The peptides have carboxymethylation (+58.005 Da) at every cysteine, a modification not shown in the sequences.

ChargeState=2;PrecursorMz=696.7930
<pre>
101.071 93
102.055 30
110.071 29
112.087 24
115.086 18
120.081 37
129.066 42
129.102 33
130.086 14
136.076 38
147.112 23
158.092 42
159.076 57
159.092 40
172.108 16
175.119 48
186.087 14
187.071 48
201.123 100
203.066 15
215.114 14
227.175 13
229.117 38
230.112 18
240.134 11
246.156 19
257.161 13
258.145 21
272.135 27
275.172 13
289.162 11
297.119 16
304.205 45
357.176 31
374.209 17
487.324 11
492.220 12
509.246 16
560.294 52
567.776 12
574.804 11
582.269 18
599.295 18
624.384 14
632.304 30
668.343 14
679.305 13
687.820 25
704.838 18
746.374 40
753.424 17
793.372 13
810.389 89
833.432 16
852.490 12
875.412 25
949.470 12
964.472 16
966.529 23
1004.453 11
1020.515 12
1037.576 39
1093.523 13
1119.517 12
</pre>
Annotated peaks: y1 175.119, y2 246.156, y3 374.209, y4 560.294, y5 746.374, y6 875.412, y7 1004.453, b2 187.071, y1-NH3 158.092, a2 159.076, immonium Q 101.071, immonium E 102.055, immonium R-NH3 112.087, immonium W 159.092
Rank 1: DASDEEWWQAR
Posterior probability: 99%
Modified residues: none
Calculated monoisotopic mass: 1391.5742 Da
Matched intensity: 32%
Bond coverage: 8 of 10
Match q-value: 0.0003
Precursor neutral mass: 1391.571 Da
Termini: one end was not made by the enzyme
Order taken from the database: D1-A2, S3-D4

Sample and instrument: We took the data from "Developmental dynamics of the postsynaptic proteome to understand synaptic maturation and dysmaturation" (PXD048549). Organisms in this study: Callithrix jacchus and Mus musculus. The study tracks how the protein composition of the postsynaptic density changes during brain development in mice (2 to 12 weeks) and common marmosets (0 to 24 months) using label-free proteomics of purified postsynaptic density fractions. This dataset holds a single marmoset brain run, so it supports no within-dataset comparison. Experimental condition: health: normal; time: adult; extract: postsynaptic density fraction. Enzyme used for proteolysis: trypsin. Instrument: Q Exactive HF-X, HCD.